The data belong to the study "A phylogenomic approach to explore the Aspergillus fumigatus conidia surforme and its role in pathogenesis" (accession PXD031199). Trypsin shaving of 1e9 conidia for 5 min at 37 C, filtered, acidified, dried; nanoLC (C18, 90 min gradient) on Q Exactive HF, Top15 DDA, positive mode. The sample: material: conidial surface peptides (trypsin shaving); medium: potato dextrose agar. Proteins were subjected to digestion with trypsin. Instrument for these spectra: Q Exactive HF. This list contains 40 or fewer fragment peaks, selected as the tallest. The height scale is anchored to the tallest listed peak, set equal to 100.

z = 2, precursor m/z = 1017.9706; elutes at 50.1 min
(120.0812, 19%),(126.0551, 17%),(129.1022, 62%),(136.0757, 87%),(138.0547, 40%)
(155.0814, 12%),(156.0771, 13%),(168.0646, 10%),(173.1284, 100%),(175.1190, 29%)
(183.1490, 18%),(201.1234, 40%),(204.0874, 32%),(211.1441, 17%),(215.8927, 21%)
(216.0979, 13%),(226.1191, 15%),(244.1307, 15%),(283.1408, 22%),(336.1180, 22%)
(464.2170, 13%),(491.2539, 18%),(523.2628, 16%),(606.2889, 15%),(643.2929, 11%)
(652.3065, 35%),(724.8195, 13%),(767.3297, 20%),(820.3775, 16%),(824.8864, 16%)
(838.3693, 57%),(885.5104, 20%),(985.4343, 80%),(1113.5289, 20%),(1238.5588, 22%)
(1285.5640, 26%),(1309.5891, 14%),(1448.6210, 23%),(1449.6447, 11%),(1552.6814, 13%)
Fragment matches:
- y1, 175.1190
- y4, 491.2539
- y5, 606.2889
- y7, 820.3775
- y11, 1238.5588
- y12, 1309.5891
- y14, 1552.6814
- imm(F), 120.0812
Sequence: NSPLANEAGFVDVDDNTTR, strong, 90%
Modifications: none
Chemical formula: C84H131N25O34
Theoretical neutral mass: 2033.9290 Da
Mass error: -1.2 ppm
Intensity explained: 14%
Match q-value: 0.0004
Measured neutral mass: 2033.927 Da
Stretches of unproven order: N1-A5, N6-E7, G9-D12, V13-D14, N16-T18